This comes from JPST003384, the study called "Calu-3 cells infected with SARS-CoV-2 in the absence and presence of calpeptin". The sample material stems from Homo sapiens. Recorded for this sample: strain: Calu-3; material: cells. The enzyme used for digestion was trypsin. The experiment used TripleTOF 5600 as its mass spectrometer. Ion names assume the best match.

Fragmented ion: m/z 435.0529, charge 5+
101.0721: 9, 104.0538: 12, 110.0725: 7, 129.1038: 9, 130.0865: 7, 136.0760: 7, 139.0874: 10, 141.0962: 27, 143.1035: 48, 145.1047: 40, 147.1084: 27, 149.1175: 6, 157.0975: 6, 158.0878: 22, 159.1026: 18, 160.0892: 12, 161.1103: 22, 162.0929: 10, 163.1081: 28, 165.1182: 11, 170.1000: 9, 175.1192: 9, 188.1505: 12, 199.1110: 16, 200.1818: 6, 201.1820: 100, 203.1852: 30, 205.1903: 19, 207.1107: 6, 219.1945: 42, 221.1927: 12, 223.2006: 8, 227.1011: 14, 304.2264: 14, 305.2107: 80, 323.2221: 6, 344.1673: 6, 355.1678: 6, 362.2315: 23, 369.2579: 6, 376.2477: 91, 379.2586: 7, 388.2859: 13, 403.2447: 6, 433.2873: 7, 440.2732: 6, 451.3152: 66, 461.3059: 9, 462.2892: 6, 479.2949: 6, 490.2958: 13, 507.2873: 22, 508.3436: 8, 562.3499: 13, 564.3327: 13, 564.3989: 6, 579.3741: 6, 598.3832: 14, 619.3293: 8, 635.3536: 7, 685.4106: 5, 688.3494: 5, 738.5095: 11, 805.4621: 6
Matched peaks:
104.0538	imm. M
305.2107	cleaved tag
376.2477	b1
451.3152	y1
479.2949	a2
507.2873	b2
562.3499	y2-NH3
579.3741	y2
805.4621	y4
First choice: (itraq8)-AMQNNAK(itraq8)PEQK(itraq8)
Certainty: 99%
Next best: -
Mods: an iTRAQ 8-plex tag on the N-terminus, an iTRAQ 8-plex tag on K7 and an iTRAQ 8-plex tag on K11; Molecular formula: C72[13C]21H159N26[15N]3O27S; Calculated monoisotopic mass: 2170.2297 Da; Error: -0.7 ppm; Explained intensity: 27%; Bond coverage: 5 of 10; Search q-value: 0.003; Organism: Homo sapiens